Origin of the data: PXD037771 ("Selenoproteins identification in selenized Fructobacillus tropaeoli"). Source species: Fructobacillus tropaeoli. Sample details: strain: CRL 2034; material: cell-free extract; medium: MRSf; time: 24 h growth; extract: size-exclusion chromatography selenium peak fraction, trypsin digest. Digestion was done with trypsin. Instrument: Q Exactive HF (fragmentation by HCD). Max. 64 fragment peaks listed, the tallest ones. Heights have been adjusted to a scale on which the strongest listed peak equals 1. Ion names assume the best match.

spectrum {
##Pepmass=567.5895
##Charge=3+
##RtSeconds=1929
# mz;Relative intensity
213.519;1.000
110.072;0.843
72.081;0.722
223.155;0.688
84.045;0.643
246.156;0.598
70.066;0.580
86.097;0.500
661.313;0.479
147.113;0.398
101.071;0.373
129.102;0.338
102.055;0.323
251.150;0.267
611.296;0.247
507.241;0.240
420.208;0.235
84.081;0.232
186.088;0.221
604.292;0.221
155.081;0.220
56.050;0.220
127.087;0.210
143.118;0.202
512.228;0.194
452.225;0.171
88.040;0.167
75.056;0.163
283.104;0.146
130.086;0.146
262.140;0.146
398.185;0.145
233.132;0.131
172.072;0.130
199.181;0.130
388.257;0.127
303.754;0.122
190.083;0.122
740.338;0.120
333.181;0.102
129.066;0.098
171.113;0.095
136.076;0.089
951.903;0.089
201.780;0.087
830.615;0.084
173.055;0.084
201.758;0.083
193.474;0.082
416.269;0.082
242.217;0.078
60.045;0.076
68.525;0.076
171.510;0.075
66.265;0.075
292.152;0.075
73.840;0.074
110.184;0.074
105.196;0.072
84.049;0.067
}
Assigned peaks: 110.072: Imm-H, 72.081: Imm-V, 84.045: Imm-E-H2O, 70.066: Imm-P, 86.097: Imm-L/I, 661.313: y7, 147.113: y1, 101.071: Imm-Q, 129.102: y1-H2O, 102.055: Imm-E, 611.296: b5, 507.241: y5, 420.208: y4, 84.081: Imm-K-NH3, 604.292: y6, 512.228: b4, 88.040: Imm-D, 130.086: y1-NH3, 262.140: y2, 398.185: b3, 233.132: a2, 740.338: b6, 60.045: Imm-S
Candidate: M[+15.9949]LHNVEDGQGPSSADK (prob. 0.99)
Chemical formula: C68H109N21O28S | Calculated monoisotopic mass: 1699.7472 Da | Precursor error: -0.3 ppm | Explained intensity: 54% | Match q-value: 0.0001